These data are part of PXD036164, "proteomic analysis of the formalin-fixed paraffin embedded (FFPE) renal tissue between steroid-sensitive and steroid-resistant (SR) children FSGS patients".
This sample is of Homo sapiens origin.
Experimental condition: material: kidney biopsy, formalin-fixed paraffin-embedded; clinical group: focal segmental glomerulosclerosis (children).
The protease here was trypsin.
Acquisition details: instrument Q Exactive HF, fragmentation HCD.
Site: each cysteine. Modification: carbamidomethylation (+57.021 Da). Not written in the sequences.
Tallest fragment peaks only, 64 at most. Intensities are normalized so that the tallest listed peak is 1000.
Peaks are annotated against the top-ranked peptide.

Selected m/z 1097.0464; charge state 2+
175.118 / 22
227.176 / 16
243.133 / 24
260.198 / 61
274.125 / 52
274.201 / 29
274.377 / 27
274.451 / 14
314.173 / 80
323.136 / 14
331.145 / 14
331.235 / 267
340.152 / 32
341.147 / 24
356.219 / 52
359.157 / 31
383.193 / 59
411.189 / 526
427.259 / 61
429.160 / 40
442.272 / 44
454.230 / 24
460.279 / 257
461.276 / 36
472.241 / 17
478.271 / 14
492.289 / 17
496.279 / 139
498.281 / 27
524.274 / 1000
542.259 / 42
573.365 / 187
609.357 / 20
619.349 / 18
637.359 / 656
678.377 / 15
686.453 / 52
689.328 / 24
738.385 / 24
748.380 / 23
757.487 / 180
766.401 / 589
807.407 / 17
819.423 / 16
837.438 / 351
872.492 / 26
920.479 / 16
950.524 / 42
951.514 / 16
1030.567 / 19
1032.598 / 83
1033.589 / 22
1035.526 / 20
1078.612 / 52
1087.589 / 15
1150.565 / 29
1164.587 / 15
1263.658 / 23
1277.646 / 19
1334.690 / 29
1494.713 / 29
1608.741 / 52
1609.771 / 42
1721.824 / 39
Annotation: 175.12: y1 +R, 492.29: y4 +FVA, 678.38: y5 +W, 807.41: y6 +E, 1035.53: y8 +DI, 1150.57: y9 +D, 1263.66: y10 +L, 1334.69: y11 +A, 1494.71: y12 +C, 1608.74: y13 +N, 1721.82: y14 +L, 359.16: b3 +ETQ, 472.24: b4 +I, 341.15: b3-H2O, 454.23: b4-H2O
Peptide: ETQILNCALDDIEWFVAR
Probability correct: 90%
Modified residues: only the fixed ones
Monoisotopic mass: 2192.0572 Da
Precursor error: +9.6 ppm
Matched intensity: 7%
Backbone bonds with an ion: 12 of 17
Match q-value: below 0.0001
Source protein: Epidermal growth factor receptor kinase substrate 8-like protein 2 (EPS8L2, Q9H6S3)
Protein positions: 255-272
Taxon: Homo sapiens
Observed mass: 2192.078 Da
Order taken from the database: E1-Q3, D11-I12, F15-A17